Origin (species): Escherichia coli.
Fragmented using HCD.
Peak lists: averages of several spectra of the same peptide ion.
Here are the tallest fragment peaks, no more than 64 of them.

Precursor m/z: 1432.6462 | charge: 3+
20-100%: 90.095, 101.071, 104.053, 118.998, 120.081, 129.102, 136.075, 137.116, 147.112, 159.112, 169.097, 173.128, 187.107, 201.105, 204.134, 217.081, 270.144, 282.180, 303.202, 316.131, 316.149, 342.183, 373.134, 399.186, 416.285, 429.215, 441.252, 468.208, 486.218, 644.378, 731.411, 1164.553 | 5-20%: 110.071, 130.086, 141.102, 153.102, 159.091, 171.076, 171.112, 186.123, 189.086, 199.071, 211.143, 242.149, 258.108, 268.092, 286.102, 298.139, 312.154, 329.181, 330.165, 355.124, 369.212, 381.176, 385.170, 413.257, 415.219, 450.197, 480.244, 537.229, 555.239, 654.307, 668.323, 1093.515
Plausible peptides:
* VSIDTSSLQYENDDLMRPDFNNDDYAIAC(+57.02)CVSPMIVGK (prob. 0.90)
Modified residues: carbamidomethylation on C29; Formula: C182H283N47O65S4; Calculated mass: 4294.9167 Da; Bonds covered: 10 of 37; Organism: Escherichia coli; Residues the ladder does not order: V1-S2, I3-D4, T5-I27, C29-V31, P33-M34
Assignments: 644.38 (y6), 303.20 (y3), 204.13 (y2), 342.18 (internal PMI), 187.11 (b2), 129.10 (y1-H2O), 136.08 (immonium Y), 217.08 (internal DT), 731.41 (y7), 120.08 (immonium F), 316.15 (internal SID), 416.29 (y4), 169.10 (b2-H2O), 282.18 (b3-H2O), 1164.55 (y11), 104.05 (immonium M), 429.22 (internal SPMI), 159.11 (a2), 316.13 (internal SPM), 147.11 (y1), 101.07 (immonium Q), 441.25 (internal PMIV), 415.22 (b4), 186.12 (y2-H2O), 242.15 (internal LQ), 1093.52 (y10), 130.09 (y1-NH3), 330.17 (internal IDT), 312.15 (internal IDT-H2O), 171.08 (internal TS-H2O), 189.09 (internal TS), 298.14 (internal SID-H2O), 199.07 (internal DT-H2O), 329.18 (internal SLQ)